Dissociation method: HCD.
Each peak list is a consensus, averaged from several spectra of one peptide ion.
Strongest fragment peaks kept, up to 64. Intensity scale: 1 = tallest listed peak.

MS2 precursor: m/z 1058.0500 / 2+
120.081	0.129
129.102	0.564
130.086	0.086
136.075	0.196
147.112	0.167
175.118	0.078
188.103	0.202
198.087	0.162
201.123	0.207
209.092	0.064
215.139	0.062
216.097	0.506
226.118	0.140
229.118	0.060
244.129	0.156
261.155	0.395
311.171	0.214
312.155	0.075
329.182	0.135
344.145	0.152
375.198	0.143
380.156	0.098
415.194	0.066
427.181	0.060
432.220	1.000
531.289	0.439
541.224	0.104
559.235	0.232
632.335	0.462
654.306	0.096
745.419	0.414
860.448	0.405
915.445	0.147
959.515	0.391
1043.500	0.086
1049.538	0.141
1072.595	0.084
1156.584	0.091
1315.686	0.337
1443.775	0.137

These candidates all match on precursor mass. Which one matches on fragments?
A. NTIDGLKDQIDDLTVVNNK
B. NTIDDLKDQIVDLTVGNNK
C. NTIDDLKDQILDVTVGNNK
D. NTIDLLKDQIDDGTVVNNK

B

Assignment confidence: very strong
Labelled peaks: {"y4": 432.22, "y1-18": 129.10, "b2": 216.10, "y6": 632.34, "y5": 531.29, "y7": 745.42, "y8": 860.45, "y2": 261.16, "y9": 959.52, "y12": 1315.69, "b5": 559.24, "b3-18": 311.17, "int. TV": 201.12, "a2": 188.10, "y1": 147.11, "b2-18": 198.09, "y2-17": 244.13, "int. IDD": 344.15, "b8": 915.45, "y3": 375.20, "precursor-17^2+": 1049.54, "y13": 1443.78, "b3": 329.18, "b5-18": 541.22, "b6-18": 654.31, "b10": 1156.58, "b9": 1043.50, "y1-17": 130.09, "y10": 1072.60, "b3-17": 312.16, "y4-17": 415.19, "int. TI": 215.14, "b4-17": 427.18, "int. ID": 229.12}